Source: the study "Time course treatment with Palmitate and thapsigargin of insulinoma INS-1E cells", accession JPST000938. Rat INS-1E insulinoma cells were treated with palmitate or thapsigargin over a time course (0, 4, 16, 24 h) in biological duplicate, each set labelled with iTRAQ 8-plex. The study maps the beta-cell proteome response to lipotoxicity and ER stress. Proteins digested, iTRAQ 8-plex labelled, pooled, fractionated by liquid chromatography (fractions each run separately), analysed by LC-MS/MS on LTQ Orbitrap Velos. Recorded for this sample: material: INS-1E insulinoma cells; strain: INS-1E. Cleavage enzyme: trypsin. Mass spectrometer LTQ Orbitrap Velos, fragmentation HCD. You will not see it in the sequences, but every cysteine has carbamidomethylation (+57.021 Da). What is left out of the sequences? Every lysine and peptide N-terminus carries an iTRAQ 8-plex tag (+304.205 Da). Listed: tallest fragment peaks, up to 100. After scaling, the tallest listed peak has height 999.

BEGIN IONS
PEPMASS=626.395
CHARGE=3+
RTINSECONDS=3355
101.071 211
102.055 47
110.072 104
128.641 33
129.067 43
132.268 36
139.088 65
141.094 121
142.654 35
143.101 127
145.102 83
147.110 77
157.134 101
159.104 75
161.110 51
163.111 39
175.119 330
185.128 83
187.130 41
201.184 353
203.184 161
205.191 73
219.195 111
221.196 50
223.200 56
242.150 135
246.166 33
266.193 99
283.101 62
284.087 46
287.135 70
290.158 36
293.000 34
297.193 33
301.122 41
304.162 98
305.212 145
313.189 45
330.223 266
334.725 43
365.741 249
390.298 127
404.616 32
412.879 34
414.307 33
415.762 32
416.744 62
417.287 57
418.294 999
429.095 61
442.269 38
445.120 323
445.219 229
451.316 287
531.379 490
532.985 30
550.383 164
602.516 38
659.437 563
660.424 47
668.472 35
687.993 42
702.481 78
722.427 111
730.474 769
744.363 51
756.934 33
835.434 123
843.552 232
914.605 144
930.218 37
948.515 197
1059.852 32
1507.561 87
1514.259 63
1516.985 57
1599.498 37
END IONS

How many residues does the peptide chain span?
12 residues in total.

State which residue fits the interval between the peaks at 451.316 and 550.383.
Difference 99.067, in line with valine (V) (residue mass 99.068).

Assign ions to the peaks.
imm(Q) (101.07); AL-CO internal (157.13); AL internal (185.13); IQ internal (242.15); intact tag (305.21); IQA internal (313.19); a1 (390.30); y5-H2O^2 (416.74); b1 (418.29); y1 (451.32); b2 (531.38); y2 (550.38); b3 (659.44); a4 (702.48); y4 (722.43); b4 (730.47); b5 (843.55); b6 (914.61)

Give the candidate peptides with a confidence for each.
LIQALALQGDVK (confidence 99%)

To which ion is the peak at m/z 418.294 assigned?
The peak at m/z 418.294 comes from b1, that is, the first residue (L), charge 1+.

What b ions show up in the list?
b1, b2, b3, b4, b5 and b6.